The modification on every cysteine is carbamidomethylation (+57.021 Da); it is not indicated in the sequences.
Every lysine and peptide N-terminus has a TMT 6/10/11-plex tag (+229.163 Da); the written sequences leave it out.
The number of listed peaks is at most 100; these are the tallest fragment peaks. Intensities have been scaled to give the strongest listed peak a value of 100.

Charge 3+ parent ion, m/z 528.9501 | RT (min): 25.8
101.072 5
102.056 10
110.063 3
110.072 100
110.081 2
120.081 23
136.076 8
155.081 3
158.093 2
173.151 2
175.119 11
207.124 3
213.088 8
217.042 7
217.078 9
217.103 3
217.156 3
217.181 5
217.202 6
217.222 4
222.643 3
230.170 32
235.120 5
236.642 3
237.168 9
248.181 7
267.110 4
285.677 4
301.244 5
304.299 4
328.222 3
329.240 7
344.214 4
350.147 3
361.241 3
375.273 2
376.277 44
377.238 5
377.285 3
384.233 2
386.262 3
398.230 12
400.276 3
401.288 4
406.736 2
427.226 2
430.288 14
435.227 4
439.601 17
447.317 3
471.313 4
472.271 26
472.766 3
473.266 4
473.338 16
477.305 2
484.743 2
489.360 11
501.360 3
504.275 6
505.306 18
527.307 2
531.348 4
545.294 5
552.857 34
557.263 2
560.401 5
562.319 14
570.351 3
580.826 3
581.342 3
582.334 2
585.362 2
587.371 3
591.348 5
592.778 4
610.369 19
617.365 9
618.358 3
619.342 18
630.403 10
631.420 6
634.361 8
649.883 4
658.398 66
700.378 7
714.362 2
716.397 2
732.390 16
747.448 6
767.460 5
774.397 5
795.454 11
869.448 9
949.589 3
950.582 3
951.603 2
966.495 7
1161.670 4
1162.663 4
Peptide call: NQFPHDSEIIR
Certainty: 99%
Mods: only the fixed ones
Chemical formula: C67[13C]4H110N19[15N]O21
Monoisotopic mass: 1583.8259 Da
Protein: Zinc fingers and homeoboxes protein 1 (Zhx1, Q8R515)
Measured neutral mass: 1583.828 Da
Peak labels:
| m/z | ion |
|---|---|
| 110.07 | imm H |
| 230.17 | tag ion |
| 472.27 | b2 |
| 120.08 | imm F |
| 619.34 | b3 |
| 732.39 | y6 |
| 175.12 | y1 |
| 102.06 | imm E |
| 869.45 | y7 |
| 617.37 | y5 |
| 966.50 | y8 |
| 101.07 | imm Q |
| 591.35 | a3 |
| 344.21 | b1 |
| 401.29 | y3 |
| 592.78 | b8++ |
| 435.23 | y7++ |
| 350.15 | internal PHD |
| 427.23 | b5++ |
| 158.09 | y1-NH3 |
| 716.40 | b4 |
| 484.74 | b6++ |
Likely also present: VTVEHPDKLEEK/4 at m/z 528.56, with y1 376.28, b2 430.29, y3 634.36, b4 658.40, y4 747.45, b5 795.45

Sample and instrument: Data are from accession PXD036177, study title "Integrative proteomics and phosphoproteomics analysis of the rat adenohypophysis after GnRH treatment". Sample from Rattus norvegicus. Digestion of the proteins employed trypsin. Run on Q Exactive HF, fragmented with HCD.